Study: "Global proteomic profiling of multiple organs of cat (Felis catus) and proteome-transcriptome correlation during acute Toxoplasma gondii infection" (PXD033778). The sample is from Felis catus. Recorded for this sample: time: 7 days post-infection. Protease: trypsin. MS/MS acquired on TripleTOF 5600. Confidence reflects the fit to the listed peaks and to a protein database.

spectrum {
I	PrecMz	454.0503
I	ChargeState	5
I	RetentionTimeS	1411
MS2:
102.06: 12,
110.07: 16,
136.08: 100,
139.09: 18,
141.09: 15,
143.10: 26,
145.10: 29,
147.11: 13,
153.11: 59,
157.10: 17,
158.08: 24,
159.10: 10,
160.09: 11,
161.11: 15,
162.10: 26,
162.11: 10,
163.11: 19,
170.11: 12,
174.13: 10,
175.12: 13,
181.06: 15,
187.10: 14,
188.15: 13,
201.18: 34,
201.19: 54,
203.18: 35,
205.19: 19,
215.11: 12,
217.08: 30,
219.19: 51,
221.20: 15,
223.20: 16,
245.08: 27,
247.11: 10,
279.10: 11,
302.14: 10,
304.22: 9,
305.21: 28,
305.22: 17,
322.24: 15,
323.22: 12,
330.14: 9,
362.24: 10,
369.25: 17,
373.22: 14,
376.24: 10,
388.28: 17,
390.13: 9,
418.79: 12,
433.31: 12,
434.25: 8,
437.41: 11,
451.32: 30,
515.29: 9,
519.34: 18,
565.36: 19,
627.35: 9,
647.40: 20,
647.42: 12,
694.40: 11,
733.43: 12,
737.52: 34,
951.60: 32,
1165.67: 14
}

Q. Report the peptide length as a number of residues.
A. Peptide length = 11 residues.

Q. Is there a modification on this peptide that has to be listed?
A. Yes, as follows: an iTRAQ 8-plex tag on the N-terminus, an iTRAQ 8-plex tag on K1 and an iTRAQ 8-plex tag on K11.

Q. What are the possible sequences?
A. [iTRAQ8plex]-K[iTRAQ8plex]VDVDEYDENK[iTRAQ8plex] (near certain, 98%)

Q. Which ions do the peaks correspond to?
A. y1 = 451.32; y2 = 565.36; y3 = 694.40; b1 = 737.52; b2++ = 418.79; b3 = 951.60; b5 = 1165.67; Y immonium = 136.08; tag ion = 305.21

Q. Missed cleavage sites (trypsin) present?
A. Count: 1. Location: after K1.

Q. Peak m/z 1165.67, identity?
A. m/z 1165.67 is labelled b5, which refers to the first 5 residues (KVDVD), charge 1+.